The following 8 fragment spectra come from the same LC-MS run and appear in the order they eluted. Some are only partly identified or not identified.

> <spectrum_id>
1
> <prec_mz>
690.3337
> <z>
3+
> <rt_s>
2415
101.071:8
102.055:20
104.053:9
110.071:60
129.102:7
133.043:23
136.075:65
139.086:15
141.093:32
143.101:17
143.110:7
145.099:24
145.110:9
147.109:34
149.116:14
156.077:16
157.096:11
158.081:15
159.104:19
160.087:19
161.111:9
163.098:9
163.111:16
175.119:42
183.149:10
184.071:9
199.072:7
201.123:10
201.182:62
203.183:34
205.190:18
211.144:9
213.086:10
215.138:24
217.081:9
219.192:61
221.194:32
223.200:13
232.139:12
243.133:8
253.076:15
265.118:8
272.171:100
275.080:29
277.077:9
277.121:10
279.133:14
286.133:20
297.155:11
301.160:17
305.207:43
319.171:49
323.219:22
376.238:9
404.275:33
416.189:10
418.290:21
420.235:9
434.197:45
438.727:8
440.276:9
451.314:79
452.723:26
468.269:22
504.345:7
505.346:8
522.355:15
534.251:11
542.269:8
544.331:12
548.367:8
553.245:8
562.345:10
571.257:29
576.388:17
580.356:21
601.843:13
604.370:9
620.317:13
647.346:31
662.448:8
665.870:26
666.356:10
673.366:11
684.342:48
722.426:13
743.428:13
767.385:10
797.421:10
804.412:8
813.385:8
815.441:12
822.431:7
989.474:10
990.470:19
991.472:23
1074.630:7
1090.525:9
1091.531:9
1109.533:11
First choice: [+304.2054]-YTDLGDGTFELHN[-17.0265]SGR, 50%; or other, 50%
Peak assignments: 136.075 is imm. Y, 110.071 is imm. H, 319.171 is y3, 684.342 is b3, 175.119 is y1, 468.269 is b1, 102.055 is imm. E, 160.087 is y3++, 301.160 is y3-H2O, 232.139 is y2, 1109.533 is b8-H2O, 797.421 is b4, 277.121 is y5++, 416.189 is y4, 440.276 is a1, 553.245 is y5

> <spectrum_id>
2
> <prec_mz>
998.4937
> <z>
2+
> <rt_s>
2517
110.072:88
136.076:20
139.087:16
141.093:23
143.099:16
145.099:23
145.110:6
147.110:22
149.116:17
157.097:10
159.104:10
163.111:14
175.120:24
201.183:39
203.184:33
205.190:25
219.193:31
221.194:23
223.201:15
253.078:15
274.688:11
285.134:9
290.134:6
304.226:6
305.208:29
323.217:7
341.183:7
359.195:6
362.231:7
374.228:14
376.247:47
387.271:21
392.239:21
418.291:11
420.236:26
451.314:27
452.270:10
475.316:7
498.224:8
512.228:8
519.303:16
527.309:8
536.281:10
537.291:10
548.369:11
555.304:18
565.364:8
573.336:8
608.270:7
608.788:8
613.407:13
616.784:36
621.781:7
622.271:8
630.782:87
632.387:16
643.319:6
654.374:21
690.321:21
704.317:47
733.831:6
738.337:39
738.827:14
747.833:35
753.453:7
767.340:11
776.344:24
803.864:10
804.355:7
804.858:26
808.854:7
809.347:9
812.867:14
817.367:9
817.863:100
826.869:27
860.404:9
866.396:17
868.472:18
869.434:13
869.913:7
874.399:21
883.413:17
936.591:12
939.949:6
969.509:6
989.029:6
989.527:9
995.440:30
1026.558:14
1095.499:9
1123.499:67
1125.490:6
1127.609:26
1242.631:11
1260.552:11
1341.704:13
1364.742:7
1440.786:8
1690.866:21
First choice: [+304.2054]-AC[+57.0215]SDQEQHFSGTLIV, 99%
Taxon: Penaeus vannamei
Peak assignments: 817.863 is b12-H2O++, 110.072 is imm. H, 630.782 is b8++, 1123.499 is b7, 704.317 is b9++, 376.247 is b1, 738.337 is b4, 747.833 is b10++, 995.440 is b6, 826.869 is b12++, 776.344 is b11++, 874.399 is b13-H2O++, 883.413 is b13++, 866.396 is b5, 738.827 is b10-H2O++, 767.340 is b11-H2O++, 1260.552 is b8, 536.281 is b2, 1095.499 is a7, 622.271 is b8-NH3++, 621.781 is b8-H2O++, 359.195 is int(SGTL), 939.949 is b14++

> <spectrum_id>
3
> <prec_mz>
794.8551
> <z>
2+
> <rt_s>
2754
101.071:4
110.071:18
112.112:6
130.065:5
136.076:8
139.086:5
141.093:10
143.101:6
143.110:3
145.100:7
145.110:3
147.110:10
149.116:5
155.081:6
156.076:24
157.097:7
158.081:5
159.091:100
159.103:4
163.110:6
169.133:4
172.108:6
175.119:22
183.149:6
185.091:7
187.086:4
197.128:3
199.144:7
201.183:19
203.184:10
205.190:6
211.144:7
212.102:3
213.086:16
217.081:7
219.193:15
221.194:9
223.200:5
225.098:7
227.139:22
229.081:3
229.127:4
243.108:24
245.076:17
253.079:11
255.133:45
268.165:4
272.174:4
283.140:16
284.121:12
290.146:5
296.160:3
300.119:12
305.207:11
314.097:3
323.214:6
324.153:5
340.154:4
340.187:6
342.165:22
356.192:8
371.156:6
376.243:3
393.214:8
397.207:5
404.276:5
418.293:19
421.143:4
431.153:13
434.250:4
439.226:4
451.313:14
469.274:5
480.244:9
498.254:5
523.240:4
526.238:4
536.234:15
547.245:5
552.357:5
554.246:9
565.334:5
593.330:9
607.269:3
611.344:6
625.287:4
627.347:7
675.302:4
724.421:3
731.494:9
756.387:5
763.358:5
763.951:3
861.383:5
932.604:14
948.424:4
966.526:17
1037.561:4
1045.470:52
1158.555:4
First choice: DEWLPSWQAGEDR, 99%
Peak assignments: 159.091 is imm. W, 1045.470 is y9, 175.119 is y1, 245.076 is b2, 431.153 is b3, 217.081 is a2, 290.146 is y2, 547.245 is y5, 861.383 is y7, 948.424 is y8, 523.240 is y9++, 1158.555 is y10, 101.071 is imm. Q, 675.302 is y6

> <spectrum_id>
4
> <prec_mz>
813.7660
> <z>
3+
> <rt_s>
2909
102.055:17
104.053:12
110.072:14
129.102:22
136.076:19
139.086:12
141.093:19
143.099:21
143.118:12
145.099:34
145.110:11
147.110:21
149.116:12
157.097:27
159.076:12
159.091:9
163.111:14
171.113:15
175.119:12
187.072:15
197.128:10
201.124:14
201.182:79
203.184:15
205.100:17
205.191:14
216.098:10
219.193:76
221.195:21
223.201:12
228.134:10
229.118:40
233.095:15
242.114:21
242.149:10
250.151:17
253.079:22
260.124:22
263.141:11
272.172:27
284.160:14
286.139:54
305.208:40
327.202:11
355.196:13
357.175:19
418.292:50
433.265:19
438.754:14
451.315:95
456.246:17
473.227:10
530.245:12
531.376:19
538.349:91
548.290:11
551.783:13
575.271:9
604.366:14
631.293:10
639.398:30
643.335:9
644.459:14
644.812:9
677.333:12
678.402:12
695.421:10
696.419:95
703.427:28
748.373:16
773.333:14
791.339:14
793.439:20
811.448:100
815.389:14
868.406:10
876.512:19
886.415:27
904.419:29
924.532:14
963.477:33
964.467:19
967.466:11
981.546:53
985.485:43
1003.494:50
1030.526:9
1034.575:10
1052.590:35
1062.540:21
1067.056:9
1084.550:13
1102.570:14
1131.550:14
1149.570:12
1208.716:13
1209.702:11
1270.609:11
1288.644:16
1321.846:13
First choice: TGTLTSDDLVVEGVAGLDGTSK[+304.2054], 99%
Taxon: Penaeus vannamei
Peak assignments: 811.448 is y5, 451.315 is y1, 696.419 is y4, 538.349 is y2, 286.139 is int(VEG), 981.546 is y7, 1003.494 is b10, 985.485 is b10-H2O, 1052.590 is y8, 639.398 is y3, 904.419 is b9, 886.415 is b9-H2O, 260.124 is b3, 242.114 is b3-H2O, 793.439 is y5-H2O, 357.175 is int(EGVA), 102.055 is imm. E, 456.246 is b5-H2O, 1288.644 is b13, 791.339 is b8, 924.532 is y6, 1102.570 is b11, 773.333 is b8-H2O, 355.196 is b4-H2O, 1084.550 is b11-H2O, 678.402 is y4-H2O, 159.076 is b2, 1270.609 is b13-H2O, 1034.575 is y8-H2O, 242.149 is int(AGL), 228.134 is int(GVA)

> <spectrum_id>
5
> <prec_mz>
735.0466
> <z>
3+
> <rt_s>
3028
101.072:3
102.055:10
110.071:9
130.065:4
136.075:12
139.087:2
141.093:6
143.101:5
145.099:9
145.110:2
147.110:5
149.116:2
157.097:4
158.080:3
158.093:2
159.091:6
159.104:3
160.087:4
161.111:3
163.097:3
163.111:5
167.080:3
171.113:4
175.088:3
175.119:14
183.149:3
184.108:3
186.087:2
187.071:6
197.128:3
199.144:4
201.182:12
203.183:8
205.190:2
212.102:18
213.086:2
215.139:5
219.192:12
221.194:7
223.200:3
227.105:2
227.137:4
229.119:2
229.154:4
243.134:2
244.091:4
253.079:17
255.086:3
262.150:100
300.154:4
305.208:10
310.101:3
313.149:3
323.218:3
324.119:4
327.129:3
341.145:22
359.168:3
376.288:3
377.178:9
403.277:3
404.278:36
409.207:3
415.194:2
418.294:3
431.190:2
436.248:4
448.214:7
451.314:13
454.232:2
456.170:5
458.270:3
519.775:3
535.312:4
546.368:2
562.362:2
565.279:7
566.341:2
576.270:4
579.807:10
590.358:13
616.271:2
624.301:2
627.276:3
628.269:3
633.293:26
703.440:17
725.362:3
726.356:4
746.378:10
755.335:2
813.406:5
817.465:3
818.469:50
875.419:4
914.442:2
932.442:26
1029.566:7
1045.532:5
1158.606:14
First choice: [+304.2054]-VWLDPNEIGEIGQAN[+0.9840]SR, 99%
Taxon: Penaeus vannamei
Peak assignments: 262.150 is y2, 818.469 is b4, 404.278 is b1, 932.442 is y9, 633.293 is y6, 341.145 is int(PNE), 212.102 is int(PN), 703.440 is b3, 1158.606 is b7, 175.119 is y1, 590.358 is b2, 102.055 is imm. E, 746.378 is y7, 377.178 is y3, 448.214 is y4, 1029.566 is b6, 187.071 is int(GE), 159.091 is imm. W, 1045.532 is y10, 215.139 is int(EI-CO), 456.170 is int(DPNE), 171.113 is int(IG), 244.091 is int(NE), 300.154 is int(EIG), 875.419 is y8, 576.270 is y5, 376.288 is a1, 327.129 is int(DPN), 184.108 is int(PN-CO), 101.072 is imm. Q, 359.168 is y3-H2O, 158.093 is y1-NH3, 186.087 is int(GQ), 431.190 is y4-NH3, 213.086 is int(DP), 229.119 is int(LD), 454.232 is int(PNEI), 562.362 is a2, 415.194 is int(WLD), 243.134 is int(EI), 616.271 is y6-NH3

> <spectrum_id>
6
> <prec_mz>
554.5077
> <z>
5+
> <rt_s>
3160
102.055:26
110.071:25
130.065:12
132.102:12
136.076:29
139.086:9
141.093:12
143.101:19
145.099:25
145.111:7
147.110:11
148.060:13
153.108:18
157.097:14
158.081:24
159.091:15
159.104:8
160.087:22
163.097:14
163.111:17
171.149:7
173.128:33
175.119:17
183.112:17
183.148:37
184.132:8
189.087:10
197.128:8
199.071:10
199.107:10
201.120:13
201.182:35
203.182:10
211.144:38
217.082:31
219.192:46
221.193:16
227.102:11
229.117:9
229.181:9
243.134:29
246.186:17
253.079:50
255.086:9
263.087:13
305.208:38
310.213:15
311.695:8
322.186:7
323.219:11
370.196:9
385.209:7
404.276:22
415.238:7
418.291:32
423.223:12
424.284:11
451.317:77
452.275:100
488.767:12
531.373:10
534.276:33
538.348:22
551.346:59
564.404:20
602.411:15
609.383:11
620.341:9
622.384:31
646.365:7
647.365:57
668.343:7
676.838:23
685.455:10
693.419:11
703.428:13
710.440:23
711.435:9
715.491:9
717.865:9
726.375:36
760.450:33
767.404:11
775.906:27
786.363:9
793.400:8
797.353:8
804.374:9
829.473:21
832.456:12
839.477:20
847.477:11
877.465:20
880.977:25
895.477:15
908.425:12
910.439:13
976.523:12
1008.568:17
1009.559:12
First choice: [+304.2054]-FVAAN[+0.9840]SLPLVVDFNHETASK[+304.2054], 90%
Peak assignments: 452.275 is b1, 451.317 is y1, 551.346 is b2, 726.375 is y10++, 622.384 is b3, 775.906 is y11++, 102.055 is imm. E, 110.071 is imm. H, 880.977 is y13++, 710.440 is y4, 676.838 is y9++, 538.348 is y2, 839.477 is y5, 877.465 is b6-H2O, 1008.568 is b7, 895.477 is b6, 310.213 is int(PLV), 488.767 is y6++, 832.456 is y12++, 976.523 is y6, 424.284 is a1, 767.404 is y11-NH3++, 609.383 is y3, 693.419 is b4, 717.865 is y10-NH3++

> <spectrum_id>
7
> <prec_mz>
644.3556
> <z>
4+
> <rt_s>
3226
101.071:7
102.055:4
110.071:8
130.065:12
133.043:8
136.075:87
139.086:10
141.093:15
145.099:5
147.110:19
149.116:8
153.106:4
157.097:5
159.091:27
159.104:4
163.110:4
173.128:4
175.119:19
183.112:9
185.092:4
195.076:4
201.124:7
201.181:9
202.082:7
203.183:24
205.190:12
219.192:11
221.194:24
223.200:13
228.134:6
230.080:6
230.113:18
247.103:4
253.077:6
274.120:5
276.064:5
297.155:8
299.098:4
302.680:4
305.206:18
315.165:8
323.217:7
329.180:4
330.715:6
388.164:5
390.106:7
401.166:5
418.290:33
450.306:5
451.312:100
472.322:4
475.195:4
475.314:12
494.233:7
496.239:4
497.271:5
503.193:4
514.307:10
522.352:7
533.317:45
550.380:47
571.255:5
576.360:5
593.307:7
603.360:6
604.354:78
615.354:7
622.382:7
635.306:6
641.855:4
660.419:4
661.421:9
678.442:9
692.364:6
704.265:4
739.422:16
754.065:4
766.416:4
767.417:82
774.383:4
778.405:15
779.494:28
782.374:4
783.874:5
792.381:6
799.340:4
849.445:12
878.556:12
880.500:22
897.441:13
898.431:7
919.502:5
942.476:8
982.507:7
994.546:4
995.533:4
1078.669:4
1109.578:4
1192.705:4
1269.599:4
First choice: [+304.2054]-LDAYINN[+0.9840]C[+57.0215]LNSLVTQVK[+304.2054], 55%; or [+304.2054]-LDAYIN[+0.9840]NC[+57.0215]LNSLVTQVK[+304.2054], 35%
Taxon: Penaeus vannamei
Peak assignments, taking the likeliest candidate: 451.312 is y1, 136.075 is imm. Y, 767.417 is b4, 604.354 is b3, 550.380 is y2, 533.317 is b2, 418.290 is b1, 779.494 is y4, 880.500 is b5, 230.113 is int(TQ), 739.422 is a4, 878.556 is y5, 183.112 is int(SL-H2O), 678.442 is y3, 661.421 is y3-NH3, 297.155 is int(LNS-H2O), 133.043 is imm. C(cam), 315.165 is int(LNS), 390.106 is int(NN[+0.9840]C[+57.0215]), 201.124 is int(SL), 202.082 is int(NS), 101.071 is imm. Q, 228.134 is int(IN), 576.360 is a3, 276.064 is int(N[+0.9840]C[+57.0215]), 274.120 is int(C[+57.0215]L), 388.164 is int(C[+57.0215]LN), 994.546 is b6, 173.128 is int(SL-CO), 1269.599 is b8, 475.195 is int(C[+57.0215]LNS), 1078.669 is y7, 1109.578 is b7, 329.180 is int(VTQ), 1192.705 is y8

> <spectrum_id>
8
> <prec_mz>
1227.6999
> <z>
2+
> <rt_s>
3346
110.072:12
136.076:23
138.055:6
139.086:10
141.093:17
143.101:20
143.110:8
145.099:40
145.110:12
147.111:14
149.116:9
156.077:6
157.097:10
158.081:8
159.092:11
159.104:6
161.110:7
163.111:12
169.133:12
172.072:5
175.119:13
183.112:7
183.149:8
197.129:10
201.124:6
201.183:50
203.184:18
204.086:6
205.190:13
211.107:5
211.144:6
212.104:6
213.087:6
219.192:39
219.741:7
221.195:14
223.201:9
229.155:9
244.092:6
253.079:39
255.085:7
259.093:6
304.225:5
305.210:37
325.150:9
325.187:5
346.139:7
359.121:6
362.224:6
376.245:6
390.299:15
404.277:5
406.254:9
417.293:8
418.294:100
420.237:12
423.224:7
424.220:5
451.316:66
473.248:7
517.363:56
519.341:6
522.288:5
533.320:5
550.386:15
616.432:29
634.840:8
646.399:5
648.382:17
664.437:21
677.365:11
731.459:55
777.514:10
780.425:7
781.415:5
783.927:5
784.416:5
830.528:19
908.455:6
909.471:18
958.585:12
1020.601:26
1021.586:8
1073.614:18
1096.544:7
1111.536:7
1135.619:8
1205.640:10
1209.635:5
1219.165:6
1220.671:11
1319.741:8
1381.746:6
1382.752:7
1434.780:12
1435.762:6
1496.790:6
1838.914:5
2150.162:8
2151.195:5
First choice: [+304.2054]-IVVDVQDFVN[+0.9840]GGEINVK[+304.2054], 90%
Taxon: Penaeus vannamei
Peak assignments: 418.294 is b1, 451.316 is y1, 517.363 is b2, 731.459 is b4, 305.210 is tag ion, 616.432 is b3, 1020.601 is y7, 664.437 is y3, 830.528 is b5, 1073.614 is b7, 550.386 is y2, 390.299 is a1, 1434.780 is b10, 958.585 is b6, 1220.671 is b8, 777.514 is y4, 1135.619 is y8, 1319.741 is b9, 1382.752 is y10 13C, 244.092 is int(GGE), 1496.790 is y11, 1381.746 is y10, 1219.165 is precursor-NH3++, 359.121 is int(N[+0.9840]GGE), 1838.914 is y14

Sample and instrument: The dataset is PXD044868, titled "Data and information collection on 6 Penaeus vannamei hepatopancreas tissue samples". In terms of species, the sample is from Penaeus vannamei. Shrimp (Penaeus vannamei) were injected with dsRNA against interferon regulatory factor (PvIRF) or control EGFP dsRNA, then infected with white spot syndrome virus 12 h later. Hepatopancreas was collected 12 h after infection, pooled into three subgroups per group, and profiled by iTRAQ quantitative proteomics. Sample conditions: material: hepatopancreas; treatment: white spot syndrome virus infection; time: 12 h post infection. Digestion of the proteins employed trypsin. Instrument = Q Exactive HF.